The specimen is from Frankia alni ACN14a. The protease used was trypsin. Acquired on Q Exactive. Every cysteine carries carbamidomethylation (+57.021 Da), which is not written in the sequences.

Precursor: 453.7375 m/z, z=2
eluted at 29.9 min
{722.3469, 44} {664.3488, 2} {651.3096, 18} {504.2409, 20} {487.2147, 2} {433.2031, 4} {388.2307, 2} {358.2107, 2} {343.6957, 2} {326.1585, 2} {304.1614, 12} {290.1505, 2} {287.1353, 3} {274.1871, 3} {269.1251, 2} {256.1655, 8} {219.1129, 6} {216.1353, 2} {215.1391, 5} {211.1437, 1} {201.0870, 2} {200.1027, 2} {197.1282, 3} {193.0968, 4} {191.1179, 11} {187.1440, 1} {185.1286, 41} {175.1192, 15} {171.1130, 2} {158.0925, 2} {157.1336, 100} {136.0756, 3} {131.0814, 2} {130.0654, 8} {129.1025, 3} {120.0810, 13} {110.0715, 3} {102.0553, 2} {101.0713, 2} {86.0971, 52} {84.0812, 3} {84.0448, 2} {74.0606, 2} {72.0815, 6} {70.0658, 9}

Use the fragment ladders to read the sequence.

The neutral mass calculated from the precursor m/z 453.7375 and charge 2+ is 905.460 Da.

y ions: C-terminus first, starting mass water plus a proton (19.018):
y1 175.1192: +156.1014 = R
y2 304.1614: +129.0422 = E
y3 433.2031: +129.0417 = E
y4 504.2409: +71.0378 = A
y5 651.3096: +147.0687 = F
y6 722.3469: +71.0373 = A
Going from the last y ion to the whole peptide (MH+): 184.12 = a gap (could be A + L/I, in either order)

The b ladder begins at 1.007 (a proton) and is read from the N-terminus:
b2 185.1286: +184.1213 = a gap (could be A + L/I, in either order)
b3 256.1655: +71.0369 = A

Combined: <184.1213>AFAEER. These steps give only the mass of each gap.

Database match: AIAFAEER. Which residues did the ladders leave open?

The gap of 184.1213 is AI, calculated 184.121.
Whole peptide: calculated 905.461 Da, measured 905.460.

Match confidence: 99%
Labelled peaks: 84.0448 -> imm E-18 | 86.0971 -> imm L/I | 102.0553 -> imm E | 120.0810 -> imm F | 157.1336 -> a2 | 158.0925 -> y1-17 | 175.1192 -> y1 | 185.1286 -> b2 | 191.1179 -> int(AF-28) | 201.0870 -> int(AE) | 219.1129 -> int(AF) | 256.1655 -> b3 | 287.1353 -> y2-17 | 290.1505 -> int(AFA) | 304.1614 -> y2 | 326.1585 -> y5(2+) | 433.2031 -> y3 | 487.2147 -> y4-17 | 504.2409 -> y4 | 651.3096 -> y5 | 722.3469 -> y6